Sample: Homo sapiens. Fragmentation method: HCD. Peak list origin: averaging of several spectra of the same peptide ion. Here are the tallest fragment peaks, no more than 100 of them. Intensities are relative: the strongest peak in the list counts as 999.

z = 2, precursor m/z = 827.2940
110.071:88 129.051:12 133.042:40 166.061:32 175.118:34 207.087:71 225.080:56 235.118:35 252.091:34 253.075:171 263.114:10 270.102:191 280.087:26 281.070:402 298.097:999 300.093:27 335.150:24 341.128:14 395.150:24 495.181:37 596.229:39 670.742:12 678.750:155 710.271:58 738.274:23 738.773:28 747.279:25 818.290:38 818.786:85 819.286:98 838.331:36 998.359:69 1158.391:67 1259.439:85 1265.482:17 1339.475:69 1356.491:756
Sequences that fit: {"C(+57.02)HPTC(+57.02)C(+57.02)QNTC(+57.02)C(+57.02)R": "99%"}
Modified residues: carbamidomethylation on C1, carbamidomethylation on C5, carbamidomethylation on C6, carbamidomethylation on C10 and carbamidomethylation on C11; Explained intensity: 78%; Backbone bonds with an ion: 11 of 11; Residues whose order the peaks leave open: none
Peak labels: immonium H (110.071); a1 (133.042); y1 (175.118); int(HP) (235.118); a2 (270.102); b2-H2O (280.087); b2 (298.097); y2 (335.150); b3 (395.150); y3 (495.181); y4 (596.229); y10²⁺ (678.750); y5 (710.271); y11-H2O²⁺ (738.274); y11-H2O²⁺+i (738.773); y11²⁺ (747.279); p-H2O²⁺ (818.290); p-NH3²⁺ (818.786); p-NH3²⁺+i (819.286); y6 (838.331); y7 (998.359); y8 (1158.391); y9 (1259.439); y10-NH3 (1339.475); y10 (1356.491)